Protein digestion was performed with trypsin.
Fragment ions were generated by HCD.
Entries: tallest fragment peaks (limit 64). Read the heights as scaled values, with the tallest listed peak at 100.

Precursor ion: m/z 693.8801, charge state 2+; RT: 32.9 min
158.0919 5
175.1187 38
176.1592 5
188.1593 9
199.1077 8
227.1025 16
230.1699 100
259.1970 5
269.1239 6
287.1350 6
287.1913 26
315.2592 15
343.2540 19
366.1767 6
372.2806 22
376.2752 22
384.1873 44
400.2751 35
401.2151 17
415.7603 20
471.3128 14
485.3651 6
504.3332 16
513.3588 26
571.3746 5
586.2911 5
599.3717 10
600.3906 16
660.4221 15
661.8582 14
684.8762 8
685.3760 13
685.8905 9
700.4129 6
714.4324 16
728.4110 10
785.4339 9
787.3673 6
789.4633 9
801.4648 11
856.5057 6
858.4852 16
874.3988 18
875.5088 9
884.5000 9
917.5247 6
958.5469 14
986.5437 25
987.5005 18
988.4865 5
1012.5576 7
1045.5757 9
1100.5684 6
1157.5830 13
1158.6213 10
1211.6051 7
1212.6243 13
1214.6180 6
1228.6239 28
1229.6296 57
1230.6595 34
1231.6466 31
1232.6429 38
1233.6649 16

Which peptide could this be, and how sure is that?
(+229.16)-GLLSNSGQPER, 0.99

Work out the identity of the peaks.
ion	m/z
y1 +R	175.12
y3 +PE	401.22
y5 +GQ	586.29
y7 +NS	787.37
y8 +S	874.40
y10 +LL	1100.57
b1 +(+229.16)-G	287.19
b2 +L	400.28
b3 +L	513.36
b4 +S	600.39
b5 +N	714.43
b6 +S	801.46
b7 +G	858.49
b8 +Q	986.54
y1-NH3	158.09
y2-NH3	287.14
y3-NH3	384.19
a1	259.20
a2	372.28
a3	485.37
a8	958.55
p-H2O²⁺	684.88
whole tag	230.17
p-H2O²⁺ iso1	685.38